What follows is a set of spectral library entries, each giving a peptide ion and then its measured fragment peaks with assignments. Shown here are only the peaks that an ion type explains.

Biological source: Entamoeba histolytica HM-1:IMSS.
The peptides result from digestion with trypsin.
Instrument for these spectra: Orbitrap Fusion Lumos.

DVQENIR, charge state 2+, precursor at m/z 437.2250
101.071 14 Imm-Q
102.055 7 Imm-E
157.108 1 y(1)-H2O
158.092 2 y(1)-NH3
175.119 19 y(1)
187.108 100 a(2)
215.103 10 b(2)
228.134 2 int. VQ
240.098 1 int. QE-H2O
258.109 2 int. QE
271.177 1 y(2)-NH3
288.203 4 y(2)
321.172 18 y(5)-H2O(2+)
343.161 1 b(3)
372.152 1 int. QEN
385.220 3 y(3)-NH3
402.246 12 y(3)
513.278 3 y(4)-H2O
531.288 26 y(4)
641.335 6 y(5)-H2O
642.319 20 y(5)-NH3
659.346 70 y(5)
Confidence: secure, 99%

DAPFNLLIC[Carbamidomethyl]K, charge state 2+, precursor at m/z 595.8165
129.102 94 y(1)-H2O
130.086 27 y(1)-NH3
133.043 15 Imm-C(cam)
147.113 79 y(1)
159.077 77 a(2)
187.071 20 b(2)
307.144 100 y(2)
420.228 43 y(3)
494.270 22 y(8)-NH3(2+)
502.782 73 y(8)(2+)
533.312 41 y(4)
646.392 24 y(5)
1004.560 56 y(8)
Confidence: secure, 99%

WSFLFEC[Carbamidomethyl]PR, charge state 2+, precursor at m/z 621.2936
133.043 4 Imm-C(cam)
159.092 92 Imm-W
175.119 22 y(1)
207.114 8 int. SF-CO
233.165 33 int. FL-CO
235.109 9 int. SF
246.124 6 a(2)
255.146 19 y(2)-NH3
256.108 30 b(2)-H2O
261.160 14 int. FL
272.172 15 y(2)
274.118 22 b(2)
277.118 6 int. FE
403.175 18 b(3)-H2O
415.175 4 y(3)-NH3
421.186 5 b(3)
432.203 19 y(3)
561.245 41 y(4)
708.313 100 y(5)
821.397 72 y(6)
968.464 72 y(7)
1055.498 73 y(8)
Confidence: secure, 99%

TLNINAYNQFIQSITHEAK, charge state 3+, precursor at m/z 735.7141
187.144 100 a(2)
200.139 28 y(2)-H2O
201.123 8 y(2)-NH3
215.139 29 b(2)
218.150 6 y(2)
299.171 4 int. INA
311.171 3 b(3)-H2O
329.182 22 b(3)
342.177 6 int. NIN
347.194 4 y(3)
349.151 6 int. NAY
413.214 6 int. NINA
484.252 9 y(4)
585.299 15 y(5)
698.383 4 y(6)
708.364 3 y(12)(2+)
785.415 17 y(7)
789.897 6 y(13)(2+)
825.419 3 y(14)(2+)
882.439 8 y(15)(2+)
895.461 4 y(8)-H2O
896.449 12 y(8)-NH3
913.472 21 y(8)
996.008 3 y(17)(2+)
1026.557 19 y(9)
1173.625 16 y(10)
1284.660 4 y(11)-NH3
1301.682 6 y(11)
1398.693 3 y(12)-NH3
1415.726 11 y(12)
1578.792 5 y(13)
1649.824 3 y(14)
Confidence: secure, 99%

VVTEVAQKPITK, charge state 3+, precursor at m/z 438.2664
147.113 47 y(1)
171.149 100 a(2)
199.144 22 b(2)
230.150 6 y(2)-H2O
248.161 21 y(2)
299.172 3 int. VAQ
312.156 11 int. VTE-H2O
330.166 16 int. VTE
339.238 3 int. KPI
393.249 9 y(7)(2+)
401.204 3 int. TEVA
440.286 6 y(4)-H2O
442.782 24 y(8)(2+)
458.298 46 y(4)
498.298 7 y(9)-H2O(2+)
507.303 6 y(9)(2+)
557.827 31 y(10)(2+)
568.381 3 y(5)-H2O
586.392 18 y(5)
598.356 4 y(11)-H2O(2+)
607.361 10 y(11)(2+)
696.440 5 y(6)-H2O
697.429 4 y(6)-NH3
714.450 14 y(6)
785.487 59 y(7)
884.554 30 y(8)
1013.599 9 y(9)
Confidence: secure, 99%